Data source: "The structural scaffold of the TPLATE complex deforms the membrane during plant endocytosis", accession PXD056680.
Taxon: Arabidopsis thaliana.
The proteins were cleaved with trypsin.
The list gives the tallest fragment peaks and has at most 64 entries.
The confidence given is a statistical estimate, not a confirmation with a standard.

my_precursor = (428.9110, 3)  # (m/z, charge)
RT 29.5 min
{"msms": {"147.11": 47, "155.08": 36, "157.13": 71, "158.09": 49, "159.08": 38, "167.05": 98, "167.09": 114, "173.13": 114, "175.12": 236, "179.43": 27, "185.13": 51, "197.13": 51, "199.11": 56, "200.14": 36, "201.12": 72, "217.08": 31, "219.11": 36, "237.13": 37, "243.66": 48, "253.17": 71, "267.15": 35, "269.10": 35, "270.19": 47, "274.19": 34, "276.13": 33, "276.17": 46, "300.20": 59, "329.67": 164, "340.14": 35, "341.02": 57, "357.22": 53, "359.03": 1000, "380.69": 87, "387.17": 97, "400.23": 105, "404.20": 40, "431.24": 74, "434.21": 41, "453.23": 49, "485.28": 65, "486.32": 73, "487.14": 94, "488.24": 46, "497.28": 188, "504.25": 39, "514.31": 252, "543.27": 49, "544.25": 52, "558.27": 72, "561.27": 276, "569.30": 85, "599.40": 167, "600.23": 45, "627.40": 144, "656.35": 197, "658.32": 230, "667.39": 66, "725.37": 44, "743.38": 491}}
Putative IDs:
1. IRPFLPGQNSR	confident
Mods: none
Formula: C57H93N19O15
Calculated monoisotopic mass: 1283.7099 Da
Error: +1.0 ppm
Intensity explained: 33%
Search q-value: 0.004
Measured neutral mass: 1283.711 Da
Order not shown by the fragments: I1-R2, P3-F4, Q8-S10
Assignments: 175.12 (y(1) +R); 504.25 (y(4) +QNS); 561.27 (y(5) +G); 658.32 (y(6) +P); 329.67 (y(6)^2); 270.19 (b(2) +IR); 514.31 (b(4) +PF); 627.40 (b(5) +L); 158.09 (y(1)-NH3); 543.27 (y(5)-H2O); 544.25 (y(5)-NH3); 253.17 (b(2)-NH3); 497.28 (b(4)-NH3); 486.32 (a(4)); 599.40 (a(5))